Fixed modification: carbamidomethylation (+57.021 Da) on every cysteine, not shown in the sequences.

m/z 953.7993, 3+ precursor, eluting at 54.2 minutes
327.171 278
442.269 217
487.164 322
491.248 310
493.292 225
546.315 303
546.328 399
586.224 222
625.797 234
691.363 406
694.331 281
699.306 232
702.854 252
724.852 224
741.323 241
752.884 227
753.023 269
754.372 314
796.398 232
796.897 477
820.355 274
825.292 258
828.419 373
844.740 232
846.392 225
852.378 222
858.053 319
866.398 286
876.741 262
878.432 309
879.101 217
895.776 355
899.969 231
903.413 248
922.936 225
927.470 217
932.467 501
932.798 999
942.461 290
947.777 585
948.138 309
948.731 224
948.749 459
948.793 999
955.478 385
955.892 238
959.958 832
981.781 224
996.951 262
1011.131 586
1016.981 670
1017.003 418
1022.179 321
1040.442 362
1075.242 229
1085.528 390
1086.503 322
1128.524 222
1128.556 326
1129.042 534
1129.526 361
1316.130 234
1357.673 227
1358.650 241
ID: LDVYLSHNPAGTSVQNM[Oxidation]FHWTQAVK
Match confidence: 0.90
Modifications: oxidation on M17; Precursor error: -1.7 ppm; Bond coverage: 10 of 24; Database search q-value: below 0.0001; Protein: Gastric triacylglycerol lipase (LIPF, P07098); Organism: Homo sapiens; Observed mass: 2858.376 Da; Order taken from the database: L1-D2, P9-T12, V14-W20, T21-K25
Peaks accounted for:
327.171 278 unknown
442.269 217 unknown
487.164 322 unknown
491.248 310 b4
493.292 225 unknown
546.315 303 unknown
546.328 399 y5
586.224 222 unknown
625.797 234 unknown
691.363 406 b6
694.331 281 y11-H2O²⁺
699.306 232 unknown
702.854 252 unknown
724.852 224 unknown
741.323 241 unknown
752.884 227 y12²⁺
753.023 269 unknown
754.372 314 unknown
796.398 232 y13²⁺
796.897 477 unknown
820.355 274 unknown
825.292 258 unknown
828.419 373 b7
844.740 232 y22³⁺
846.392 225 unknown
852.378 222 unknown
858.053 319 unknown
866.398 286 unknown
876.741 262 unknown
878.432 309 unknown
879.101 217 unknown
895.776 355 unknown
899.969 231 unknown
903.413 248 unknown
922.936 225 unknown
927.470 217 unknown
932.467 501 parent-CH4SO³⁺
932.798 999 parent-CH4SO³⁺ 13C
942.461 290 b8
947.777 585 unknown
948.138 309 parent-NH3³⁺
948.731 224 unknown
948.749 459 unknown
948.793 999 unknown
955.478 385 unknown
955.892 238 unknown
959.958 832 unknown
981.781 224 unknown
996.951 262 unknown
1011.131 586 unknown
1016.981 670 unknown
1017.003 418 unknown
1022.179 321 unknown
1040.442 362 unknown
1075.242 229 unknown
1085.528 390 unknown
1086.503 322 unknown
1128.524 222 y20²⁺
1128.556 326 unknown
1129.042 534 unknown
1129.526 361 unknown
1316.130 234 y23²⁺
1357.673 227 unknown
1358.650 241 unknown

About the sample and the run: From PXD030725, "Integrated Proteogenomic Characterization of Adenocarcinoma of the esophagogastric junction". Sample: Homo sapiens. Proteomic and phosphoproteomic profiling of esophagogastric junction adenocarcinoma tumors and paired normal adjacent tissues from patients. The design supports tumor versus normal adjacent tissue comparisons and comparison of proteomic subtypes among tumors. The sample: material: esophagogastric junction tissue. enzyme=trypsin. The mass spectrometer used for acquisition was autoflex.